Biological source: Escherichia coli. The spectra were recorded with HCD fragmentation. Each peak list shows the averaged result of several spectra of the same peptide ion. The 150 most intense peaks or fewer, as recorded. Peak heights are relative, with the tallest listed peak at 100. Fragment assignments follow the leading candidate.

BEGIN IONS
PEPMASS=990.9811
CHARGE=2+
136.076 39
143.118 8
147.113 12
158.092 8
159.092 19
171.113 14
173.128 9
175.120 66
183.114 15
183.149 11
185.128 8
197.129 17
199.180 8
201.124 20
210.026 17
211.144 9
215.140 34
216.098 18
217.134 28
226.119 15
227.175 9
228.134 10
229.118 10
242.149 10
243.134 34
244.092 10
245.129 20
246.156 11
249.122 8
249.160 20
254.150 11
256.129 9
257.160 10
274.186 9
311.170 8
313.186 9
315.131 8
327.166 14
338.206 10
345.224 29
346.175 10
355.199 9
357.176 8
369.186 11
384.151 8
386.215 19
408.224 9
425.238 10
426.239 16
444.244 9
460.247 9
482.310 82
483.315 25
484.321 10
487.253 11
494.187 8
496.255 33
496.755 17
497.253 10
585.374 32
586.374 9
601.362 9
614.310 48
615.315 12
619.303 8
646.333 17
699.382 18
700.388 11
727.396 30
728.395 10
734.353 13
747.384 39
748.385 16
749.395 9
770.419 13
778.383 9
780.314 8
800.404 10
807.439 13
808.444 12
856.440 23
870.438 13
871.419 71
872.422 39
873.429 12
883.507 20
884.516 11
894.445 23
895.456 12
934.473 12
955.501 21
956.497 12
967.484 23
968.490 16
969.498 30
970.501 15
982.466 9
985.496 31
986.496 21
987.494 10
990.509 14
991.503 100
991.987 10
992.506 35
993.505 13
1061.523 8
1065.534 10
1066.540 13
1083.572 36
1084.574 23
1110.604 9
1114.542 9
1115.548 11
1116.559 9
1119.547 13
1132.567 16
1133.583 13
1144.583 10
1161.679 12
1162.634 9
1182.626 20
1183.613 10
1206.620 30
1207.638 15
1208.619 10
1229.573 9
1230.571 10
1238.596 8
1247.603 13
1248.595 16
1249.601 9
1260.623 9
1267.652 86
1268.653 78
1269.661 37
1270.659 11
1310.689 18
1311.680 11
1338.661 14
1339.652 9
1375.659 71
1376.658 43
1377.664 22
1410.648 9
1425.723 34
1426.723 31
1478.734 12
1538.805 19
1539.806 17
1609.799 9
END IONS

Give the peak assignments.
y1+ 175.120, y2+ 274.186, y5+ 585.374, y9+ 985.496, y10+ 1132.567, y11+ 1247.603, y12+ 1410.648, b2+ 243.134, y1-NH3+ 158.092, y2-NH3+ 257.160, y8-H2O+ 870.438, y8-NH3+ 871.419, y9-H2O+ 967.484, y10-H2O+ 1114.542, y10-NH3+ 1115.548, y11-H2O+ 1229.573, y11-NH3+ 1230.571, b3-H2O+ 338.206, b4-H2O+ 425.238, a2+ 215.140, p-NH3++ 982.466, int SQYD 494.187, imm Y 136.076, y5+ 13C 586.374, y8-NH3+ 13C 872.422, y8-NH3+ 13C2 873.429, y9-H2O+ 13C 968.490, y9+ 13C 986.496, y9+ 13C2 987.494, y10-NH3+ 13C 1116.559, y10+ 13C 1133.583, y11+ 13C 1248.595, y11+ 13C2 1249.601

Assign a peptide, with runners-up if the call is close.
ELLSQYDFPGD(ox)DTPIVR - 99%